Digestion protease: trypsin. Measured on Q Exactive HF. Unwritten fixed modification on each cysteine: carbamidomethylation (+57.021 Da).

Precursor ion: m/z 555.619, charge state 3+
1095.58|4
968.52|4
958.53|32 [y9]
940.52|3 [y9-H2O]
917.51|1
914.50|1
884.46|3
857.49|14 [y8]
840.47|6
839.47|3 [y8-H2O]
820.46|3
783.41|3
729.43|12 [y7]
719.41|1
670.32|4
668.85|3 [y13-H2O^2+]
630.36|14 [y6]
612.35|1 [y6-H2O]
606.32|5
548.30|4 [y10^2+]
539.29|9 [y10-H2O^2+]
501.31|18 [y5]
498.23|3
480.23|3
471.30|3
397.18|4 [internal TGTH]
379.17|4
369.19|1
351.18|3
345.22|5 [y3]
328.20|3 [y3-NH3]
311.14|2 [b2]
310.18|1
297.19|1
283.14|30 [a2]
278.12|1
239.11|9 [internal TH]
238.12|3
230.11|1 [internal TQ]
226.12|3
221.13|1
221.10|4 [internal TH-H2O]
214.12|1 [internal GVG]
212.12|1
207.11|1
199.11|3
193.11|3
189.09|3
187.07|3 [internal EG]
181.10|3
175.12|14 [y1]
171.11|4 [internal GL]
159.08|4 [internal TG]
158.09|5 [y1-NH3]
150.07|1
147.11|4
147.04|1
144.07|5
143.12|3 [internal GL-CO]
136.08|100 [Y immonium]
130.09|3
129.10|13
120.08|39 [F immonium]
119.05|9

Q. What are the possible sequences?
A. YFTGTHTQVEGVGLR
Chance of being right: 0.99

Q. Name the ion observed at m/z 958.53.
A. The peak at m/z 958.53 comes from y9, that is, the last 9 residues (TQVEGVGLR), charge 1+.

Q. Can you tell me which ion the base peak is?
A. m/z 136.08 is labelled Y immonium, which refers to the immonium ion of tyrosine.